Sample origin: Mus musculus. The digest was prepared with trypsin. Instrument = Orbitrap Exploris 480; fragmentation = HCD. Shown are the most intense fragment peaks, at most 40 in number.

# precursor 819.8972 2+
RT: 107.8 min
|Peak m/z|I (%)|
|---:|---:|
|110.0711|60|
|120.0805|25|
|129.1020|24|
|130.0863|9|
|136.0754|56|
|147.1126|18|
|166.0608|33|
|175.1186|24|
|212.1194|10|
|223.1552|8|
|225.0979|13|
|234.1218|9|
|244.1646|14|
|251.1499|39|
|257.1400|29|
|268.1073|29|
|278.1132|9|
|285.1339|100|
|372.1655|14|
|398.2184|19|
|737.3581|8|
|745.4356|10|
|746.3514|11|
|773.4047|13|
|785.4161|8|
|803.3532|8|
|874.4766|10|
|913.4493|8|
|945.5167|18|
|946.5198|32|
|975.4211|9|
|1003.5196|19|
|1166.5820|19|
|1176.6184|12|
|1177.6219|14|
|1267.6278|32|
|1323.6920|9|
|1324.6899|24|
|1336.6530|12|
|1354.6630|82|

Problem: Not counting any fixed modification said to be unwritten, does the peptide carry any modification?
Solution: No, nothing to report.

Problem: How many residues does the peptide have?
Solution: It has 13 residues.

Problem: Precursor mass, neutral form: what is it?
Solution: 1637.780 Da; that is (m/z − 1.00728) times 2.

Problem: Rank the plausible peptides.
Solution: FHSTYEELTGWLR
ID confidence: firm, 99%

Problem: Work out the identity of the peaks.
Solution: 285.13 = b2; 1354.66 = y11; 110.07 = imm(H); 136.08 = imm(Y); 1267.63 = y10; 257.14 = a2; 120.08 = imm(F); 175.12 = y1; 1166.58 = y9; 1003.52 = y8; 372.17 = b3; 225.10 = int HS; 1336.65 = y11-H2O; 874.48 = y7; 745.44 = y6; 737.36 = y12-H2O 2+

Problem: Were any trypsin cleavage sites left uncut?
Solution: The peptide contains none.

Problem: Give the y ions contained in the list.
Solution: y1, y6, y7, y8, y9, y10 and y11.

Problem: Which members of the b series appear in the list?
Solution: b2 and b3.